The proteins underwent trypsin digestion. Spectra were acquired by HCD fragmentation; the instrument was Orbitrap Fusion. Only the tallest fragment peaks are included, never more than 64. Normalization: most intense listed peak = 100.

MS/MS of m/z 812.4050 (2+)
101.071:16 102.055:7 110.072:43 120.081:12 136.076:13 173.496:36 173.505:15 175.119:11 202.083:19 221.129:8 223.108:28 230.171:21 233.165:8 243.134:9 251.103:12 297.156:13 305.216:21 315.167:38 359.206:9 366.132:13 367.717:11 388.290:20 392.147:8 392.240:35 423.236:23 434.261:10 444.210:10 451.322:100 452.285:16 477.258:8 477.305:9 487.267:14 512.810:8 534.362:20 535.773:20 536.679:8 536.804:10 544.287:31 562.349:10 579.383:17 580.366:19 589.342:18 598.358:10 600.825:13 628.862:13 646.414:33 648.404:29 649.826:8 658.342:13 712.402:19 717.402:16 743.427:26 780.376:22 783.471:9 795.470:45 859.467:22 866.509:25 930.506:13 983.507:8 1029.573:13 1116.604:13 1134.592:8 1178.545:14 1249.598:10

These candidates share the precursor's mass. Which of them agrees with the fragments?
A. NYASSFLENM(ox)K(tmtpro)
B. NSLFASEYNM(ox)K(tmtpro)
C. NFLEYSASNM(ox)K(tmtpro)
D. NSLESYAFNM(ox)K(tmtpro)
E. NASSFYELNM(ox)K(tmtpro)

D = NSLESYAFNM(ox)K(tmtpro). b and y ion matches: 3 for A, 5 for B, 4 for C, 8 for D and 3 for E.

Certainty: confident, 99%
Marked peaks: 451.322 = y1 | 598.358 = y2 | 712.402 = y3 | 859.467 = y4 | 930.506 = y5 | 202.083 = b2 | 315.167 = b3 | 444.210 = b4 | 534.362 = y2-CH4SO | 648.404 = y3-CH4SO | 795.470 = y4-CH4SO | 866.509 = y5-CH4SO | 1029.573 = y6-CH4SO | 1116.604 = y7-CH4SO | 297.156 = b3-H2O | 102.055 = imm E | 120.081 = imm F | 136.076 = imm Y | 305.216 = intact tag